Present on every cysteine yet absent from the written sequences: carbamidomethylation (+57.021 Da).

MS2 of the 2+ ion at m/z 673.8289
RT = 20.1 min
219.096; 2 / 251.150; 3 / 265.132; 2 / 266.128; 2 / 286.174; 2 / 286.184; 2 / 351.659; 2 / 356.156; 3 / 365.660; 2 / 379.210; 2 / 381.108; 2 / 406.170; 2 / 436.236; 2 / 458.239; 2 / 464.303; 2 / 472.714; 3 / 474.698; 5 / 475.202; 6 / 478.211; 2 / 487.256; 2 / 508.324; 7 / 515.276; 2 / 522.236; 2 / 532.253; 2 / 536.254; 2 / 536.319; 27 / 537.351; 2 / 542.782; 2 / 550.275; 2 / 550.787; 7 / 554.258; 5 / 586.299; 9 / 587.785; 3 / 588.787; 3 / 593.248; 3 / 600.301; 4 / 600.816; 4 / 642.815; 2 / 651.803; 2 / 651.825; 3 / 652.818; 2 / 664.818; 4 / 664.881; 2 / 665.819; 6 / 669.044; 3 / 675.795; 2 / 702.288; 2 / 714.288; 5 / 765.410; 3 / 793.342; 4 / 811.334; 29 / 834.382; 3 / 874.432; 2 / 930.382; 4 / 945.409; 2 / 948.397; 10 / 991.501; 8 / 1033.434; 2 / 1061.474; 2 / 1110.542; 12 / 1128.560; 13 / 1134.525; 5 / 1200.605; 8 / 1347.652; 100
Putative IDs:
1. TAIIHPCPTHAE, firm, 99%
Mass error: -1.2 ppm; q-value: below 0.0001; Protein match: CRP-family transcription regulator (CCNA_01478, A0A0H3C6P7); Location: 186-197; Protein's organism: Caulobacter vibrioides; Measured neutral mass: 1345.643 Da; Order not fixed by the main ion series: T1-A2, P8-T9
Assigned peaks: 219.096 -> y2, 356.156 -> y3, 554.258 -> y5, 714.288 -> y6, 811.334 -> y7, 406.170 -> y7 2+, 948.397 -> y8, 474.698 -> y8 2+, 1061.474 -> y9, 587.785 -> y10 2+, 286.174 -> b3, 536.319 -> b5, 991.501 -> b9, 1128.560 -> b10, 600.301 -> b11 2+, 536.254 -> y5-H2O, 930.382 -> y8-H2O, 522.236 -> y9-H2O 2+, 487.256 -> b9-H2O 2+, 1110.542 -> b10-H2O, 508.324 -> a5, 664.818 -> prec-H2O 2+, 251.150 -> IH internal, 593.248 -> PCPTH internal, 475.202 -> y8 2+ isotope

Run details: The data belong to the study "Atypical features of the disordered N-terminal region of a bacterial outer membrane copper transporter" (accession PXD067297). The sample is from Caulobacter vibrioides NA1000. Sample details: strain: NA1000; medium: PYE. Digestion protease: trypsin. The mass spectrometer was timsTOF Pro.